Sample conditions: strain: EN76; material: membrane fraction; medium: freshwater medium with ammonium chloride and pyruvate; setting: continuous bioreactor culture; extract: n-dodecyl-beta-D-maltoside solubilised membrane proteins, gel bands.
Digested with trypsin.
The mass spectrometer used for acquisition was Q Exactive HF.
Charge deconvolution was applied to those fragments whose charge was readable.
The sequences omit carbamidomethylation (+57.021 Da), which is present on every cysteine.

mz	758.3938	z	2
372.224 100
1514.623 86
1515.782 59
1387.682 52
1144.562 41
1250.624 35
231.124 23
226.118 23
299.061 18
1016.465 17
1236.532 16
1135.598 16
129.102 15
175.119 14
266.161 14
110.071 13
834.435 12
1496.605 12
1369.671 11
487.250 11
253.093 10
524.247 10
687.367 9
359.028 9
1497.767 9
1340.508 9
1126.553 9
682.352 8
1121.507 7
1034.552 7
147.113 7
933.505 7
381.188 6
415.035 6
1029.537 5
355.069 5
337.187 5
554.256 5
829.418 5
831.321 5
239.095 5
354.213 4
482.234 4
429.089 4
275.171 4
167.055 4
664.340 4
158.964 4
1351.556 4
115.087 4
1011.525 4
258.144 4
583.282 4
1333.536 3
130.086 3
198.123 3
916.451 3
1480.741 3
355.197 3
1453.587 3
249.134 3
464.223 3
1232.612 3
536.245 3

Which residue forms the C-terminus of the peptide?
That is lysine (K).

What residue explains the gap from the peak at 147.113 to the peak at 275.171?
The peaks are 128.058 apart, matching glutamine (Q) with residue mass 128.059.

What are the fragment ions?
- 147.11: y1 +K
- 275.17: y2 +Q
- 372.22: y3 +P
- 487.25: y4 +D
- 687.37: y6 +SI
- 834.44: y7 +F
- 933.51: y8 +V
- 1034.55: y9 +T
- 1135.60: y10 +T
- 1250.62: y11 +D
- 1387.68: y12 +H
- 266.16: b2 +KH
- 381.19: b3 +D
- 482.23: b4 +T
- 583.28: b5 +T
- 682.35: b6 +V
- 829.42: b7 +F
- 916.45: b8 +S
- 1029.54: b9 +I
- 1144.56: b10 +D
- 1369.67: b12 +PQ
- 129.10: y1-18
- 130.09: y1-17
- 258.14: y2-17
- 354.21: y3-18
- 355.20: y3-17
- 1232.61: y11-18
- 249.13: b2-17
- 464.22: b4-18
- 664.34: b6-18
- 1011.53: b9-18
- 1126.55: b10-18
- 1515.78: p
- 198.12: PQ-28 internal
- 226.12: PQ internal
- 253.09: HD internal
- 110.07: Imm-H

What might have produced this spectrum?
KHDTTVFSIDPQK 0.99

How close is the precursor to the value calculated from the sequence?
m/z (calc) = 758.3937; error = +0.1 ppm.

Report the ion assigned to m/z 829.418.
Ion: b7. m/z: 829.418. Corresponds to the first 7 residues (KHDTTVF), charge 1+.

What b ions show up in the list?
b2, b3, b4, b5, b6, b7, b8, b9, b10 and b12.